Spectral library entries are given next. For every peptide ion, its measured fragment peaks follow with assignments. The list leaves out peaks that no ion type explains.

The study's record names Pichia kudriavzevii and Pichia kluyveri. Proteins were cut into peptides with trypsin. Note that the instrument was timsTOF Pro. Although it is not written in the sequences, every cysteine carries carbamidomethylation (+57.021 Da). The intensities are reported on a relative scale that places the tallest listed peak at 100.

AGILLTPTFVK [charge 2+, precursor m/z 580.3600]
242.150  2 b3;
284.196  2 int. GIL;
327.239  15 a4;
337.700  5 y6-H2O 2+;
346.702  3 y6 2+;
355.239  12 b4;
393.249  4 y3;
468.316  5 b5;
476.288  4 y4-H2O;
494.302  4 y4;
535.827  3 y10-H2O 2+;
541.373  3 a6;
551.352  2 b6-H2O;
569.362  3 b6;
591.352  56 y5;
674.390  4 y6-H2O;
692.399  98 y6;
787.477  3 y7-H2O;
788.456  2 y7-NH3;
805.482  100 y7;
900.560  5 y8-H2O;
918.569  81 y8
Conf.: 99%

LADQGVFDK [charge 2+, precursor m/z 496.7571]
262.142  8 y2;
300.155  2 b3;
362.170  3 int. VFD;
372.152  2 int. ADQG;
396.182  3 y7-NH3 2+;
409.208  13 y3;
411.182  1 b4-NH3;
419.189  2 int. GVFD;
428.210  1 b4;
440.214  4 y8 2+;
485.240  2 b5;
487.746  2 precursor-H2O 2+;
508.280  3 y4;
565.296  25 y5;
584.294  2 b6;
675.357  2 y6-H2O;
676.332  16 y6-NH3;
693.359  28 y6;
808.384  100 y7;
861.406  4 y8-H2O;
879.421  67 y8
Conf.: 99%

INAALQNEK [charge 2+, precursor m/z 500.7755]
257.124  1 int. NAA;
276.152  1 y2;
299.172  7 b3;
356.193  2 int. LQN;
370.208  5 b4;
373.168  2 y3-NH3;
390.198  12 y3;
435.724  1 y8-NH3 2+;
483.292  1 b5;
485.237  2 int. LQNE;
518.258  26 y4;
614.309  1 y5-NH3;
631.343  57 y5;
685.346  2 y6-NH3;
702.378  51 y6;
773.416  100 y7;
870.432  19 y8-NH3;
887.458  65 y8
Conf.: 99%

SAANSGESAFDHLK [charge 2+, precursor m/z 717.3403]
413.179  8 b5-H2O;
431.190  7 b5;
494.274  6 y4-H2O;
512.279  8 y4;
537.256  6 y10-NH3 2+;
545.763  15 y10 2+;
593.781  10 y11-H2O 2+;
594.270  15 y11-NH3 2+;
600.230  10 b7-NH3;
602.783  17 y11 2+;
617.256  10 b7;
629.304  10 y12-H2O 2+;
638.303  46 y12 2+;
659.347  24 y5;
686.272  7 b8-H2O;
708.332  58 precursor-H2O 2+;
708.826  100 precursor-NH3 2+;
730.386  52 y6;
775.319  5 b9;
817.422  59 y7;
946.466  27 y8;
1003.487  64 y9;
1072.511  13 y10-H2O;
1090.518  47 y10;
1204.560  34 y11;
1275.595  15 y12
Conf.: 99%

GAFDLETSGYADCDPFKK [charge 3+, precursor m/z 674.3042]
229.118  3 int. DL;
263.103  13 int. FD;
276.134  5 b3;
334.139  5 int. AFD;
358.163  5 int. DLE;
373.220  3 int. PFK;
376.190  5 int. FDL;
391.163  20 b4;
397.700  5 y6 2+;
476.250  17 a5;
486.236  3 b5-H2O;
490.730  3 y8 2+;
504.245  14 b5;
505.233  8 int. FDLE;
519.330  42 y4;
572.260  3 y9 2+;
600.772  16 y10 2+;
605.291  4 a6;
616.347  3 y5-H2O;
631.620  31 y16 3+;
633.286  10 b6;
634.358  7 y5;
644.290  31 y11 2+;
668.301  14 precursor-H2O 3+;
685.807  3 y12-H2O 2+;
686.311  3 y12-H2O 2+ iso1;
694.811  70 y12 2+;
734.334  4 b7;
750.328  21 y13-H2O 2+;
750.832  22 y13-H2O 2+ iso1;
759.334  97 y13 2+;
794.384  22 y6;
806.873  4 y14-H2O 2+;
807.364  4 y14-NH3 2+;
815.875  84 y14 2+;
864.385  8 y15-H2O 2+;
873.388  100 y15 2+;
878.386  4 b9;
891.403  3 y7-H2O;
909.414  29 y7;
937.925  5 y16-H2O 2+;
938.422  7 y16-H2O 2+ iso1;
946.924  70 y16 2+;
980.449  33 y8;
1143.516  9 y9;
1200.533  10 y10;
1287.568  10 y11;
1388.609  5 y12
Conf.: 99%

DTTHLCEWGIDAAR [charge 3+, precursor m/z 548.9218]
317.194  4 y3;
352.201  4 int. THL;
420.170  2 b7-H2O 2+;
429.178  6 b7 2+;
432.221  41 y4;
453.248  2 int. TTHL;
455.188  5 b4;
522.215  2 b8 2+;
542.919  2 precursor-H2O 3+;
545.304  28 y5;
550.728  5 b9 2+;
568.275  14 b5;
602.326  100 y6;
700.306  2 b12 2+;
728.307  15 b6;
788.407  19 y7;
829.354  5 a7;
857.347  71 b7;
917.454  7 y8;
1043.427  6 b8;
1100.444  17 b9
Conf.: 99%